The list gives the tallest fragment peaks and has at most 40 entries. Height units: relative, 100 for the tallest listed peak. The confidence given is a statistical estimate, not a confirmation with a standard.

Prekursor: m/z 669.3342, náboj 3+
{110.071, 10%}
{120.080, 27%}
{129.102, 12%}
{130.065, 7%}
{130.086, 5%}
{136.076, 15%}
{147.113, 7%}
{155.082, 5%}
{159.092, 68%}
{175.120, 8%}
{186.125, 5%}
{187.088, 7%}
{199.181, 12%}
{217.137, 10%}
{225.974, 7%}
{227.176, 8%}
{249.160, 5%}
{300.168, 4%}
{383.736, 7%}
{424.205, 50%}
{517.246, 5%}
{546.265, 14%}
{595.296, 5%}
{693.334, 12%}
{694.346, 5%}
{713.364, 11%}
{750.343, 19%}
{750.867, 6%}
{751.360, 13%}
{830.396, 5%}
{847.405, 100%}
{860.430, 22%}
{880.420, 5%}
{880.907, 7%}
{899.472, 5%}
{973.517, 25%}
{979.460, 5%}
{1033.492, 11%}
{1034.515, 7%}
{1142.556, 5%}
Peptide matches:
- (cam)-KNPSTGAFLWPGFGENAR [45%]
- K(cam)NPSTGAFLWPGFGENAR [35%]
- another sequence or form [20%]
These differ only in where the modification sits.
Labelled peaks for the leading candidate: [(120.080, "imm F"), (155.082, "internal PG"), (159.092, "imm W"), (175.120, "y1"), (186.125, "b1"), (300.168, "b2"), (424.205, "y8 2+"), (517.246, "y9 2+"), (546.265, "y5"), (693.334, "y6"), (713.364, "b7"), (750.343, "y7"), (750.867, "b14-NH3 2+"), (847.405, "y8"), (860.430, "b8"), (880.907, "b16 2+"), (973.517, "b9"), (1033.492, "y9"), (1142.556, "b10-NH3")]

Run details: In terms of species, the sample is from Scophthalmus maximus. Experimental condition: material: liver lipid droplets; time: 48 hours post-injection; treatment: PBS injection (control). Enzyme: trypsin. Fragmentation by HCD; spectra measured on Q Exactive HF.